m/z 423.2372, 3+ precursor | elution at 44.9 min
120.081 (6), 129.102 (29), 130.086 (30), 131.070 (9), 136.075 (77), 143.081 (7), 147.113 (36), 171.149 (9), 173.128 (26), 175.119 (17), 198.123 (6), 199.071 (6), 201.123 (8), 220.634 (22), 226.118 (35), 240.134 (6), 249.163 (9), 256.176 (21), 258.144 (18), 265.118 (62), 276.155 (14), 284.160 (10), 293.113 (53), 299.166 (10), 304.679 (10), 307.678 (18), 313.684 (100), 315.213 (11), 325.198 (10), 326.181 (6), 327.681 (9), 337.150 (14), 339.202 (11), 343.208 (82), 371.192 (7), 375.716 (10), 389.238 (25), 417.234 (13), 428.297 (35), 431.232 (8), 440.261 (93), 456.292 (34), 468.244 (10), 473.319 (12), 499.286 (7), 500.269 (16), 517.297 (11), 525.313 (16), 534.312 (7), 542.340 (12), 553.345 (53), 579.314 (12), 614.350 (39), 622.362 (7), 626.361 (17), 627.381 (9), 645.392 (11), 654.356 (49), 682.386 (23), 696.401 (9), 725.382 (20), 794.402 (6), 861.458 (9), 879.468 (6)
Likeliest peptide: RVSLS[Dehydrated]EPQLEK (75%); RVSLSE[Dehydrated]PQLEK (15%)
Fragment matches (first sequence): 147.113 [y(1)] | 276.155 [y(2)] | 389.238 [y(3)] | 517.297 [y(4)] | 614.350 [y(5)] | 307.678 [y(5)(2+)] | 256.176 [b(2)] | 343.208 [b(3)] | 456.292 [b(4)] | 525.313 [b(5)] | 654.356 [b(6)] | 327.681 [b(6)(2+)] | 879.468 [b(8)] | 129.102 [y(1)-H2O] | 130.086 [y(1)-NH3] | 258.144 [y(2)-H2O] | 499.286 [y(4)-H2O] | 500.269 [y(4)-NH3] | 299.166 [y(5)-NH3(2+)] | 725.382 [y(6)-H2O] | 794.402 [y(7)-H2O] | 120.081 [b(2)-NH3(2+)] | 325.198 [b(3)-H2O] | 326.181 [b(3)-NH3] | 861.458 [b(8)-H2O] | 431.232 [b(8)-H2O(2+)] | 315.213 [a(3)] | 428.297 [a(4)] | 626.361 [a(6)] | 417.234 [p-H2O(3+)] | 339.202 [int. PQL] | 371.192 [int. QLE] | 468.244 [int. EPQL]

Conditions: The sample derives from Marchantia polymorpha. Enzyme: trypsin. Acquired on Orbitrap Exploris 480 with HCD.